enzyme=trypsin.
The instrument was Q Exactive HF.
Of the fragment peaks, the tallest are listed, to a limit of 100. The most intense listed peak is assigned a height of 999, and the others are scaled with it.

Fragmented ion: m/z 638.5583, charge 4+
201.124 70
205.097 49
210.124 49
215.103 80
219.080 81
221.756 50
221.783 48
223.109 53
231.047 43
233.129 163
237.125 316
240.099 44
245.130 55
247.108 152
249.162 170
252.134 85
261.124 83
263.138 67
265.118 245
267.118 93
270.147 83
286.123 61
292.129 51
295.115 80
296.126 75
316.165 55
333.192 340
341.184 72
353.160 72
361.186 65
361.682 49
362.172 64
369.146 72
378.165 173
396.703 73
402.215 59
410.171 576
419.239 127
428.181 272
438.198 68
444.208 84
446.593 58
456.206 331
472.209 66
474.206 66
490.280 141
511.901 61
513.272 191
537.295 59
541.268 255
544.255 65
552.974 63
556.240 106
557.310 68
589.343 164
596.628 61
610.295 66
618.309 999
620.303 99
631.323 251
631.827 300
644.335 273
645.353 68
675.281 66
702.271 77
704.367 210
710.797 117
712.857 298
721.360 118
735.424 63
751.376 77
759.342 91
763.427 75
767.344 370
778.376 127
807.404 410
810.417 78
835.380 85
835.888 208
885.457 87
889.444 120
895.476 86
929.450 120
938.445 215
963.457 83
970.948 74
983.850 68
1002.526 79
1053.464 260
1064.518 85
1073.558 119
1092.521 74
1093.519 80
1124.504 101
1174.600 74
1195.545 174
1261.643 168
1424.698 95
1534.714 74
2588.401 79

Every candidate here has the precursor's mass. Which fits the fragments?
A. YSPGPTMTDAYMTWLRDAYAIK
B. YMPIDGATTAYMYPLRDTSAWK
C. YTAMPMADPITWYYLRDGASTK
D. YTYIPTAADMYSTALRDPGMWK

The answer is YTYIPTAADMYSTALRDPGMWK, option D. Matched b and y ions: 1 for A, 4 for B, 1 for C and 16 for D.

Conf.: confident
Fragment matches: y5 at 618.309; b3-H2O at 410.171; y2 at 333.192; a2 at 237.125; y11++ 13C at 631.827; y12++ at 712.857; b3 at 428.181; b4 at 541.268; y11++ at 631.323; b2 at 265.118; y14++ at 835.888; a4 at 513.272; y11 at 1261.643; b2-H2O at 247.108; y13++ at 778.376; y7 at 889.444; y9 at 1073.558; b6-H2O at 721.360; b5-H2O at 620.303; y12 at 1424.698; internal-PTA-H2O at 252.134; internal-PTA at 270.147; y8 at 1002.526; b7 at 810.417; y10 at 1174.600; internal-PTAA at 341.184; internal-PGM at 286.123; y2-NH3 at 316.165